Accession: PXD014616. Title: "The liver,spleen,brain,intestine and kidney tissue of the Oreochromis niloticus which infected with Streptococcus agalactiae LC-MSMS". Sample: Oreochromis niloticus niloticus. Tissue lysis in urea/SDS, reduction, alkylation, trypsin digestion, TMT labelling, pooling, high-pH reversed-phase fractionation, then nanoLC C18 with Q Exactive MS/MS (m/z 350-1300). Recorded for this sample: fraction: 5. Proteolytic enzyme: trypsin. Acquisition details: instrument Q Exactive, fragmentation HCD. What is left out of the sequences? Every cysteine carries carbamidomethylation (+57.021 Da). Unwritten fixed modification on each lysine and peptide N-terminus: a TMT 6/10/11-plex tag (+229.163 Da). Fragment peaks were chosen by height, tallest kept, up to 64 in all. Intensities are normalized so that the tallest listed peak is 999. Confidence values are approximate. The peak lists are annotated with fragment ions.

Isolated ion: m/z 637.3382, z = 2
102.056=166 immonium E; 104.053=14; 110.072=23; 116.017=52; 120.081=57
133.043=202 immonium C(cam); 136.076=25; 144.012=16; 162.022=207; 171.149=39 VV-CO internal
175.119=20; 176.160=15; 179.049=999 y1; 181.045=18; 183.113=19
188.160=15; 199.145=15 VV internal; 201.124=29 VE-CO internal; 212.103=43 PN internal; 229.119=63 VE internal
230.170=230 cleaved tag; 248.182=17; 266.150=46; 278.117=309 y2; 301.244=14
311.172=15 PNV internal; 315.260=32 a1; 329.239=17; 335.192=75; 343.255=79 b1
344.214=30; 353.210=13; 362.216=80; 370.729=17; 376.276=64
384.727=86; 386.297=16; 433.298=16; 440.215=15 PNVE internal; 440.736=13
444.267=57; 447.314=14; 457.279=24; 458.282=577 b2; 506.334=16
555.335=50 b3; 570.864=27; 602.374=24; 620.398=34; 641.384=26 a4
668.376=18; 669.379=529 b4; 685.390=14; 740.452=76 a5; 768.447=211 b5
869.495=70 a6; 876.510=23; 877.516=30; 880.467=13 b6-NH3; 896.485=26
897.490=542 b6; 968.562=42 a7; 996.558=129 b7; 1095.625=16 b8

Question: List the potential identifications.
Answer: LDPNVEVVC - 0.99